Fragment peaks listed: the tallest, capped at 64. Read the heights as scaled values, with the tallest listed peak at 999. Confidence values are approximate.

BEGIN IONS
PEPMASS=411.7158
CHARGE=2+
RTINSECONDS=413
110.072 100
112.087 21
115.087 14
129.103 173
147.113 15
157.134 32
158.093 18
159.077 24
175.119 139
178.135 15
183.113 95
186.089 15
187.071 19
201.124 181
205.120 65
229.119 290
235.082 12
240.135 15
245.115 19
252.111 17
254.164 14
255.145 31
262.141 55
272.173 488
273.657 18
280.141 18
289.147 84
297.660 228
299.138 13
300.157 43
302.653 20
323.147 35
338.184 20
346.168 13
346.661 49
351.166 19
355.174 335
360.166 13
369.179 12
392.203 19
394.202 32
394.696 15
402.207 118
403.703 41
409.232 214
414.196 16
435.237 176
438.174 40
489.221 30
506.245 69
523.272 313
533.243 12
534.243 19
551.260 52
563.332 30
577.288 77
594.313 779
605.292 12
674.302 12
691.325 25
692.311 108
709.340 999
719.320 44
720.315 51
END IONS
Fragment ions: [(175.119, "y1"), (272.173, "y2"), (409.232, "y3"), (523.272, "y4"), (262.141, "y4++"), (594.313, "y5"), (297.660, "y5++"), (709.340, "y6"), (355.174, "y6++"), (229.119, "b2"), (300.157, "b3"), (414.196, "b4"), (551.260, "b5"), (158.093, "y1-NH3"), (254.164, "y2-H2O"), (255.145, "y2-NH3"), (392.203, "y3-NH3"), (506.245, "y4-NH3"), (577.288, "y5-NH3"), (289.147, "y5-NH3++"), (691.325, "y6-H2O"), (692.311, "y6-NH3"), (346.168, "y6-H2O++"), (346.661, "y6-NH3++"), (201.124, "a2"), (159.077, "internal-DA-CO"), (186.089, "internal-AN"), (187.071, "internal-DA"), (252.111, "internal-NH"), (323.147, "internal-ANH"), (438.174, "internal-DANH"), (110.072, "H immonium"), (112.087, "R-NH3 immonium")]
Rank 1: LDANHPR
Estimated probability: 99%
Next best: nothing close
Theoretical neutral mass: 821.4144 Da
Precursor error: +3.2 ppm
Cleavages seen: 6 of 6
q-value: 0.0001
Observed mass: 821.417 Da

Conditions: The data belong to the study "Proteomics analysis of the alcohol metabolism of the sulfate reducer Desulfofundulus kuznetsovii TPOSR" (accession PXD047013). In terms of species, the sample is from Desulfofundulus sp. TPOSR. Sample details: strain: TPOSR (DSM 110707); genome: GCF_011393055.1; material: cells; treatment: lactate (20 mM) as electron donor; time: mid-exponential phase. The sample was digested using trypsin. Acquired on Orbitrap Exploris 480 with HCD.